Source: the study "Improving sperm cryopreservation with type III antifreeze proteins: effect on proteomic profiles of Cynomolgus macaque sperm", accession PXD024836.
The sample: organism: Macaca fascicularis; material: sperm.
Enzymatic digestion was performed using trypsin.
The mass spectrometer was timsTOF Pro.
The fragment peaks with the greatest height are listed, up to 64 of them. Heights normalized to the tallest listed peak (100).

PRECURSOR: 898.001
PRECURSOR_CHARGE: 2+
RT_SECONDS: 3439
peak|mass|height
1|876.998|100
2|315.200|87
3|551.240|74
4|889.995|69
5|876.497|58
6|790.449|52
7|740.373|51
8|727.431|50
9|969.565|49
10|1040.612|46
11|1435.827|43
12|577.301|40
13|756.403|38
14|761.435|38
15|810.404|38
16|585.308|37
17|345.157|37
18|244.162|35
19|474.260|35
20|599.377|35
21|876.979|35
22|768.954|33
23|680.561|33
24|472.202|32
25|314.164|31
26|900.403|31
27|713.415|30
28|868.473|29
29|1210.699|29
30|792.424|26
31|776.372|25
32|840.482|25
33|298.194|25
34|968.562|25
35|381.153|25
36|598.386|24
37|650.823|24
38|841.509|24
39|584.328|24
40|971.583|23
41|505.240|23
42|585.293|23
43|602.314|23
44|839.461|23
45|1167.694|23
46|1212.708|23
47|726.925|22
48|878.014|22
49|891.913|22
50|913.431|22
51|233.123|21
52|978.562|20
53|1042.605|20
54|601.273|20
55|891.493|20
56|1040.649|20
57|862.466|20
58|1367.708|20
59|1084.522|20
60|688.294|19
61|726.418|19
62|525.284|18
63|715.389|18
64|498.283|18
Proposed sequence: TNQQLK(carb)AQLEGIIAPK - strong
Modified residues: carbamylation on K6
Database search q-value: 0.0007
Observed mass: 1793.987 Da
Order taken from the database: T1-N2, Q8-L9, G11-I12, P15-K16
Ions assigned: [(315.200, "y3"), (790.449, "y14^2+"), (727.431, "y7"), (756.403, "b6"), (810.404, "b7-NH3"), (244.162, "y2"), (472.202, "b4"), (1210.699, "y11"), (968.562, "y9"), (598.386, "y6"), (585.293, "b5"), (726.925, "y13^2+ 13C"), (1367.708, "b12"), (726.418, "y13^2+")]